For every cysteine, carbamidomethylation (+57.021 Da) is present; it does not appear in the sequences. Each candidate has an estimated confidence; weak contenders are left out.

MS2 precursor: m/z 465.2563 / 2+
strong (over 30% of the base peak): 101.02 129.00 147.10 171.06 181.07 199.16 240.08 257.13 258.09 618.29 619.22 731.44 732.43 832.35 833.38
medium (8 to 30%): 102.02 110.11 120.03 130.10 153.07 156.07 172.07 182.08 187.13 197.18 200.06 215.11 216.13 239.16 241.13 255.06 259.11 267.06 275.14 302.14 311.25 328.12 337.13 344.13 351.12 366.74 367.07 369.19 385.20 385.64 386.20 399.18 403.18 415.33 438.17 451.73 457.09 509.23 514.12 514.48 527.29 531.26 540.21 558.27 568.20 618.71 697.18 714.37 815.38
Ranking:
- (-17.03)-QSAEQKKK (0.90)
Elemental formula: C39H68N12O14
Calculated monoisotopic mass: 928.4978 Da
Matched intensity: 39%
Bonds covered: 5 of 7
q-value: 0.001
From protein: Early endosome antigen 1 (Eea1, Q8BL66)
Residues: 966-973
Organism: Mus musculus
Residues the ladder does not order: Q1-S2, A3-E4
Identified fragments: y1-H2O at 129.00 | y1 at 147.10 | a2 at 171.06 | b2-H2O at 181.07 | b2 at 199.16 | y2-H2O at 257.13 | y2 at 275.14 | b4 at 399.18 | y3 at 403.18 | b5-H2O at 509.23 | b5 at 527.29 | y4 at 531.26 | y6-NH3 at 714.37 | y6 at 731.44

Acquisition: The sample was prepared from Mus musculus. The proteins had been digested by trypsin. The fragment scans are low resolution (about ±0.5 m/z).